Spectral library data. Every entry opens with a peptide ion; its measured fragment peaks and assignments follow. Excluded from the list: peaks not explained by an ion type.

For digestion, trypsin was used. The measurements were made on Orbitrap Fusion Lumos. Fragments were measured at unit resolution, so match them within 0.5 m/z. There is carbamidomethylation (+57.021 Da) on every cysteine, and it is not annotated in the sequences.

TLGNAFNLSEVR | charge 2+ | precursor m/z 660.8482
120.1,6% (imm. F)
158.1,3% (y1-NH3)
175.1,12% (y1)
187.2,100% (a2)
215.1,16% (b2)
254.2,5% (b3-H2O)
257.2,2% (y2-NH3)
272.2,8% (b3)
274.2,16% (y2)
369.2,4% (b4-NH3)
403.2,4% (y3)
440.2,3% (b5-NH3)
473.2,2% (y4-NH3)
490.4,19% (y4)
603.4,11% (y5)
717.4,23% (y6)
864.4,34% (y7)
865.5,5% (y7 isotope)
935.5,15% (y8)
936.6,3% (y8 isotope)
1049.6,8% (y9)
1050.8,2% (y9 isotope)
1106.5,49% (y10)
1107.6,9% (y10 isotope)
Confidence in the match: near certain